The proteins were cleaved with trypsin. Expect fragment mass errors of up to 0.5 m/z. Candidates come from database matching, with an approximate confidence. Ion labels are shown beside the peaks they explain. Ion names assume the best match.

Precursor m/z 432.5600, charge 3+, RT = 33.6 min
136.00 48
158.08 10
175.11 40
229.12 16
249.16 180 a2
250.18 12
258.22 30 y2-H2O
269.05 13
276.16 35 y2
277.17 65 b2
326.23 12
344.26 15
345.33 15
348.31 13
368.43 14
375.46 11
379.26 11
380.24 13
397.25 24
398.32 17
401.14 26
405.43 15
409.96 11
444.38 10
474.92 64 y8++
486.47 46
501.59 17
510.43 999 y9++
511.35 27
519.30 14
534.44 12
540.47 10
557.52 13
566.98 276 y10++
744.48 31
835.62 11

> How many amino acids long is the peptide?
11 amino acid residues.

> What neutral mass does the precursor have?
1294.658 Da. Working: subtract the proton mass 1.00728 from the m/z, then multiply by 3.

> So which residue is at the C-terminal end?
Lysine, K.

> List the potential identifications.
YLALGMKNEEK (90%); alternatively YIALGMKNEEK (5%)
Leucine and isoleucine cannot be told apart here.